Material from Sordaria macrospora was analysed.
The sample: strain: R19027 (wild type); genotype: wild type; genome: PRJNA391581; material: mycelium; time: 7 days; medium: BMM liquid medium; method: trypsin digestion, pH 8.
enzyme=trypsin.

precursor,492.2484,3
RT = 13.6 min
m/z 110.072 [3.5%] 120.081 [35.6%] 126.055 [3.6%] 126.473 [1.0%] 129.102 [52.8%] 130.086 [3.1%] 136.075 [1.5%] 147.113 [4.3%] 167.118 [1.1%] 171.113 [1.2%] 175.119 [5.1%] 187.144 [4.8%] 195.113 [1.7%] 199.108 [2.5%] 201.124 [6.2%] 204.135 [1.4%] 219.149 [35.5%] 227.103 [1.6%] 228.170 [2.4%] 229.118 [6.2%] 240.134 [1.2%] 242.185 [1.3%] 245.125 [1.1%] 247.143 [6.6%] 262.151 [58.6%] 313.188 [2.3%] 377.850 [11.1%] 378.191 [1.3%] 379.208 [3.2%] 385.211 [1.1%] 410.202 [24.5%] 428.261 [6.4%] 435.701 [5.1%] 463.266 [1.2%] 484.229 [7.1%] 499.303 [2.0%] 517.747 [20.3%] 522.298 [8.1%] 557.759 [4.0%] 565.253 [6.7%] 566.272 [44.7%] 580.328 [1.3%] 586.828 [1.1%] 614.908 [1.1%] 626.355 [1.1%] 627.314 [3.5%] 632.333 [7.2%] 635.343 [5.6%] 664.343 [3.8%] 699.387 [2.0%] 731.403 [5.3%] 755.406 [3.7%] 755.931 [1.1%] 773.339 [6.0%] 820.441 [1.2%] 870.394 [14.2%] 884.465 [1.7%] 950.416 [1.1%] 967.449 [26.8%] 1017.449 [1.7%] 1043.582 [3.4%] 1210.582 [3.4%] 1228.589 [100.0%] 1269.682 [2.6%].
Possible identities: {"FVPPPRTDSTDSR": "confident"}
Modifications: none
Monoisotopic mass: 1473.7212 Da
Precursor error: +1.5 ppm
Intensity explained: 61%
Bonds covered: 6 of 12
Taxon: Sordaria macrospora
Observed mass: 1473.723 Da
Stretches of unproven order: F1-V2, P5-D8, S9-D11
Fragment ions: y1 175.119, y2 262.151, y5 565.253, y9++ 517.747, y10++ 566.272, y10+++ 377.850, y11 1228.589, y11+++ 410.202, b2 247.143, y2-NH3 245.125, y10-NH3++ 557.759, y11-H2O 1210.582, a2 219.149, int. PP-CO 167.118, int. PP 195.113, int. PPPRTD 664.343, immonium F 120.081
Probably mixed in: VKVEIKPEPSKVTQQQK [z=4] - y1 147.113, b2 228.170, y5 632.333, y6 731.403, y9 1043.582, y11 1269.682